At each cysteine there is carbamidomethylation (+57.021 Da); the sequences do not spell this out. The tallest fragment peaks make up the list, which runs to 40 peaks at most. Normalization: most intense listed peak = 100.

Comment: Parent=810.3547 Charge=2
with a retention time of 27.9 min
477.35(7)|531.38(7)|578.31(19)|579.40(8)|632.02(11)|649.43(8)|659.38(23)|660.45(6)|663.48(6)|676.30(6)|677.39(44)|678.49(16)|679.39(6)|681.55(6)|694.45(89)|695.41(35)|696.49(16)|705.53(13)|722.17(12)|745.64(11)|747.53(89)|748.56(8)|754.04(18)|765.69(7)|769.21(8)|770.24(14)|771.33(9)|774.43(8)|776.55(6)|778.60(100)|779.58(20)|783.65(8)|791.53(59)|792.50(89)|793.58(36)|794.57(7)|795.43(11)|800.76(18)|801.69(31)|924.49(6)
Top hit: IPFNSHEGGCGAAM(ox)R
Confidence: 0.99
Modifications: oxidation on M14 | Chemical formula: C66H102N22O22S2 | Share of listed intensity explained: 10% | Bonds covered: 5 of 14 | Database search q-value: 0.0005 | Precursor neutral mass: 1618.695 Da | Residues whose order the peaks leave open: N4-H6, G8-R15
Peak labels:
801.69  precursor-H2O++
754.04  y14++
705.53  y13++
632.02  y12++
795.43  y8
924.49  y9

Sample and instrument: The sample originates from Mus musculus. Recorded for this sample: run type: fraction series; material: brain; extract: whole proteome, in-gel tryptic digest; fraction: 9. Proteolysis was carried out with trypsin. Run on LTQ Orbitrap, fragmented with CID. Expect fragment mass errors of up to 0.5 m/z.